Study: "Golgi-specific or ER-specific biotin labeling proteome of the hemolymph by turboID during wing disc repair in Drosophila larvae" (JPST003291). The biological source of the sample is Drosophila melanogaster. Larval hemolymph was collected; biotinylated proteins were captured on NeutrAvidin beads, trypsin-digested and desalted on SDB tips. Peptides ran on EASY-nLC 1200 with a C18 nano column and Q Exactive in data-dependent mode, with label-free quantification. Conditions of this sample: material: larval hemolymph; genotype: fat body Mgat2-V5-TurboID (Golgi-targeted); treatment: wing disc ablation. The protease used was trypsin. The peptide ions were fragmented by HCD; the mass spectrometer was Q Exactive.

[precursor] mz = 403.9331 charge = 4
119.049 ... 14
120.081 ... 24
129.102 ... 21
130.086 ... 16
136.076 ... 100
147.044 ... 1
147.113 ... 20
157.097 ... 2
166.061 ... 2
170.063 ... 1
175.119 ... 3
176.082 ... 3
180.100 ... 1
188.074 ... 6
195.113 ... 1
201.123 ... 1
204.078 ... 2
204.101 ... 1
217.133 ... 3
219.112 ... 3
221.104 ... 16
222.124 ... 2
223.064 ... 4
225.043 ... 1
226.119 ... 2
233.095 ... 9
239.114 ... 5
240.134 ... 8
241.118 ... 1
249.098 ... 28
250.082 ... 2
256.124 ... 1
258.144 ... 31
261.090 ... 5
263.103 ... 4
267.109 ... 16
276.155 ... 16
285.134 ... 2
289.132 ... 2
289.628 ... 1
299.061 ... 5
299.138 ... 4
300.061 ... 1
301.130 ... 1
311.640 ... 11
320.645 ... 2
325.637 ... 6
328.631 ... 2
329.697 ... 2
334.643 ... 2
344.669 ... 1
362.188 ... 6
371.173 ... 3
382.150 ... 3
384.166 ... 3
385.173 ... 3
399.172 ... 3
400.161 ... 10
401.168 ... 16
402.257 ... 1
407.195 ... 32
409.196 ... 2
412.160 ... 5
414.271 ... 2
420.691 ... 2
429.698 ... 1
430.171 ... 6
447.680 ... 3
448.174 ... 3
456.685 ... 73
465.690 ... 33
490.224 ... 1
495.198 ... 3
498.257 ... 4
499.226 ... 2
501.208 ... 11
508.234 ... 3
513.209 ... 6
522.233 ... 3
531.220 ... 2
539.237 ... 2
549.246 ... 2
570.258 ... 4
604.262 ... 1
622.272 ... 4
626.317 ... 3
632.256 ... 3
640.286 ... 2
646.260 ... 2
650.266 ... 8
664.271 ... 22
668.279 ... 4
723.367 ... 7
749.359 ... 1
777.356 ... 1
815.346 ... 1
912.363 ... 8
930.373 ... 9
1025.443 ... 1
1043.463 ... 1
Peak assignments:
mz,ion
147.113,y1+
276.155,y2+
407.195,y3+
204.101,y3++
570.258,y4+
267.109,b2+
430.171,b3+
531.220,b4+
668.279,b5+
334.643,b5++
815.346,b6+
930.373,b7+
465.690,b7++
1043.463,b8+
522.233,b8++
129.102,y1-H2O+
130.086,y1-NH3+
258.144,y2-H2O+
249.098,b2-H2O+
412.160,b3-H2O+
513.209,b4-H2O+
650.266,b5-H2O+
325.637,b5-H2O++
399.172,b6-H2O++
912.363,b7-H2O+
456.685,b7-H2O++
1025.443,b8-H2O+
239.114,a2+
640.286,a5+
233.095,internal ME-CO
261.090,internal ME
263.103,internal FD
285.134,internal HF
301.130,internal HY
400.161,internal HFD
501.208,internal THFD
539.237,internal HYTH
549.246,internal YTHF
120.081,imm F
136.076,imm Y
Proposed peptide: EHYTHFDLYMEK
Probability correct: 99%
Calculated monoisotopic mass: 1611.7028 Da; Precursor mass error: +0.3 ppm; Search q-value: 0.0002; Protein: Larval serum protein 1 alpha chain (Lsp1alpha, P11995); Organism: Drosophila melanogaster; Precursor neutral mass: 1611.703 Da